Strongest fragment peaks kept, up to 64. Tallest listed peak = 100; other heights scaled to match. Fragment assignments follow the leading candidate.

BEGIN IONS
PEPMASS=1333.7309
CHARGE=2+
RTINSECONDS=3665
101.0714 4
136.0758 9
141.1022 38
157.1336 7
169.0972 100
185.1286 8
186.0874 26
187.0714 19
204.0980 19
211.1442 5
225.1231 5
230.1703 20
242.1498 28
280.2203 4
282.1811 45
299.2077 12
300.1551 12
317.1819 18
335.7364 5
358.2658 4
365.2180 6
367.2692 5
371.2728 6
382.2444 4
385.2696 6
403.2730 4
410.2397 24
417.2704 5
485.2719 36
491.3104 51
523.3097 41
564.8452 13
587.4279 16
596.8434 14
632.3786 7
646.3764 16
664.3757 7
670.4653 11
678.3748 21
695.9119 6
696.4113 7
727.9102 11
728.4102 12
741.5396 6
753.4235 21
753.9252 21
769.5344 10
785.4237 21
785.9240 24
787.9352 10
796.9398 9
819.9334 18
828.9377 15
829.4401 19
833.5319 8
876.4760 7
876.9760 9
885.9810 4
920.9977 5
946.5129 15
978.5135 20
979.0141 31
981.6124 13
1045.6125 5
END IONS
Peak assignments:
mz,ion
204.0980,y2 +QG
317.1819,y3 +L
485.2719,y5 +PA
587.4279,b1 +[+229.1629]-K[+229.1629]
833.5319,b3 +M[+15.9949]V
1045.6125,b5 +PD
828.9377,b10^2+
920.9977,b12^2+ +IA
978.5135,b13^2+ +D
186.0874,y2-H2O
187.0714,y2-NH3
300.1551,y3-NH3
670.4653,b2-CH4SO
769.5344,b3-CH4SO
981.6124,b5-CH4SO
819.9334,b10-H2O^2+
876.4760,b11-H2O^2+
876.9760,b11-NH3^2+
282.1811,int(LPA)
410.2397,int(PALQ)
101.0714,immonium Q
136.0758,immonium Y
230.1703,cleaved tag
829.4401,b10^2+ 13C
979.0141,b13^2+ 13C
Possible sequences:
- [+229.1629]-K[+229.1629]M[+15.9949]VPDFYVDSIADLLPALQG (confidence 90%)
Chemical formula: C117[13C]8H198N24[15N]2O35S | Calculated monoisotopic mass: 2665.4443 Da | Mass error: +1.1 ppm | Bond coverage: 9 of 19 | Order taken from the database: M2-V3, P4-D5, F6-S10, I11-A12, P16-A17, Q19-G20

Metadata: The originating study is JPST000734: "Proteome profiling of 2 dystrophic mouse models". Origin (species): Mus musculus. Sample conditions: strain: C57BL/6 background; material: tibialis anterior muscle; health: mixed: healthy and Duchenne muscular dystrophy models; time: 80 weeks of age; multiplexed genotypes: wild type, mdx, mdx52 (3 mice each); fraction: IEF fraction 15. The sample was digested using trypsin. MS2 spectra: HCD, acquired on Q Exactive.